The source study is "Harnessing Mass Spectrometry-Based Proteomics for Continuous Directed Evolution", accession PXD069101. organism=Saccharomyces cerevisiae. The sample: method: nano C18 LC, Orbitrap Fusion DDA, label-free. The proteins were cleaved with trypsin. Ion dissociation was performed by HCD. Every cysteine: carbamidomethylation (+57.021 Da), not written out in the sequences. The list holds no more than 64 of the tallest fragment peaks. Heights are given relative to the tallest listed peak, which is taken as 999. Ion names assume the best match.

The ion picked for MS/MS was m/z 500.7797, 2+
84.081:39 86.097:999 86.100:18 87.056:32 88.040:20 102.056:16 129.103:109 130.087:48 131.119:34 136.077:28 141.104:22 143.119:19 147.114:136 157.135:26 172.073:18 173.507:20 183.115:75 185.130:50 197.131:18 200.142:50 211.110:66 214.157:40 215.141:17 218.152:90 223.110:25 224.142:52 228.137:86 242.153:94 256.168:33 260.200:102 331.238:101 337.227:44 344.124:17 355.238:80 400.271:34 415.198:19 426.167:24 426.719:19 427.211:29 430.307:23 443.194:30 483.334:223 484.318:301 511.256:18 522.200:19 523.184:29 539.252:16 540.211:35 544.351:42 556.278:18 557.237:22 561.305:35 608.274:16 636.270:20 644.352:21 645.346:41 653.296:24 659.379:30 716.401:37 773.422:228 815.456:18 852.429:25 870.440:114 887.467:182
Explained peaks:
m/z 84.081: imm K-NH3
m/z 86.097: imm L/I
m/z 87.056: imm N
m/z 88.040: imm D
m/z 129.103: y1-H2O
m/z 130.087: y1-NH3
m/z 147.114: y1
m/z 157.135: int(LA-CO)
m/z 172.073: int(NG)
m/z 185.130: int(LA)
m/z 200.142: a2
m/z 211.110: b2-NH3
m/z 218.152: y2
m/z 228.137: b2
m/z 331.238: y3
m/z 344.124: int(NGGD)
m/z 430.307: y4
m/z 544.351: y5
m/z 653.296: b7-NH3
m/z 659.379: y6
m/z 716.401: y7
m/z 773.422: y8
m/z 870.440: y9-NH3
m/z 887.467: y9
Ranking:
1. INGGDNVLAK: 0.99
Mods: none
Monoisotopic mass: 999.5349 Da
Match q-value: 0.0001
From protein: Histidinol-phosphate aminotransferase (HIS5, P07172)
Protein's organism: Saccharomyces cerevisiae